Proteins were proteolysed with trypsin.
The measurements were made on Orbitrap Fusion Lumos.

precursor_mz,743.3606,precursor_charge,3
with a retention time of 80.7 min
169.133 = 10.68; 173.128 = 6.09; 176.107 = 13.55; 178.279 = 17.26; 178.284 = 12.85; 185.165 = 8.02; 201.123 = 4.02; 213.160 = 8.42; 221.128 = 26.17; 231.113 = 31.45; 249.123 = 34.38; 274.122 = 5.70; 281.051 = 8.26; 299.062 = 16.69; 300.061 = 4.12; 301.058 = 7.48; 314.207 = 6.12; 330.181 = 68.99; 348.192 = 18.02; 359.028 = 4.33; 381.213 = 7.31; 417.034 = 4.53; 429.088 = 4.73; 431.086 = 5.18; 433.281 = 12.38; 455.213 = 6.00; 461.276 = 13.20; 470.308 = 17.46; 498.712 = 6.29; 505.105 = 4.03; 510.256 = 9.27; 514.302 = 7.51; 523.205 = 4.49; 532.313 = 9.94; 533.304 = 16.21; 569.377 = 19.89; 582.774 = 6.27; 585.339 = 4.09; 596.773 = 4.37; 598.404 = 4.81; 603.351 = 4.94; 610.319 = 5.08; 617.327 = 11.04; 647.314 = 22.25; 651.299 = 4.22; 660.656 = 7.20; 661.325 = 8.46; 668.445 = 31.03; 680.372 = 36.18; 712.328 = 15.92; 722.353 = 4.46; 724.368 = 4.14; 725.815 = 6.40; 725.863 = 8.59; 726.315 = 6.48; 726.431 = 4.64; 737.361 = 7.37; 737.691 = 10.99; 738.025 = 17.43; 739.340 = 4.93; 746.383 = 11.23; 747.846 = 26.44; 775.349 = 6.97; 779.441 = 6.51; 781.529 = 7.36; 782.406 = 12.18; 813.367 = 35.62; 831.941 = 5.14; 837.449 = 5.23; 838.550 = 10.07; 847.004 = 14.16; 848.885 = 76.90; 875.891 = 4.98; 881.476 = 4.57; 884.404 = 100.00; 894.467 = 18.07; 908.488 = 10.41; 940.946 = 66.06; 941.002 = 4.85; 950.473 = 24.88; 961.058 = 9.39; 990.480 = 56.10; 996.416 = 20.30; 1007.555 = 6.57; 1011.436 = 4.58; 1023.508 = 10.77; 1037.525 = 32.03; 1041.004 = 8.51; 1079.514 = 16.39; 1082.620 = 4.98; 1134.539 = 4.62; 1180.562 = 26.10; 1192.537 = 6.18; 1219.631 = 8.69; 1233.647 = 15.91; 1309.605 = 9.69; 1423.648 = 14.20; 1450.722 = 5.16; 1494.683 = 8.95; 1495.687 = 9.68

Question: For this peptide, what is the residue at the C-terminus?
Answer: Lysine (K)

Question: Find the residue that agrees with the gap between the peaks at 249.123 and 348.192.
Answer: Gap: 99.069 | Match: valine (V) | Residue mass: 99.068

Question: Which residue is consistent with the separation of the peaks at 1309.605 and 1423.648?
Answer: Here the gap is 114.043, a match for asparagine (N) with its residue mass of 114.043.

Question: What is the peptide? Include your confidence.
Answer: FTVLAAMANETEGFVHESFK, very strong

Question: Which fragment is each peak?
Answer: int. TV-CO 173.128 | int. VL-CO 185.165 | int. TV 201.123 | int. VL 213.160 | a2 221.128 | b2-H2O 231.113 | b2 249.123 | int. AAM 274.122 | int. TVL 314.207 | b3-H2O 330.181 | b3 348.192 | y3 381.213 | a4 433.281 | b4 461.276 | y4 510.256 | b5-H2O 514.302 | b5 532.313 | b6-H2O 585.339 | b6 603.351 | y5 647.314 | y18^3 660.656 | y12^2 712.328 | precursor-H2O^3 737.361 | precursor-NH3^3 737.691 | precursor-NH3^3 isotope 738.025 | y13-NH3^2 739.340 | y6 746.383 | y13^2 747.846 | y14^2 813.367 | y15^2 848.885 | y16-NH3^2 875.891 | y16^2 884.404 | y17^2 940.946 | y8 950.473 | y18^2 990.480 | y19^2 1041.004 | y9 1079.514 | y10 1180.562 | y11 1309.605 | y12 1423.648 | y13 1494.683 | y13 isotope 1495.687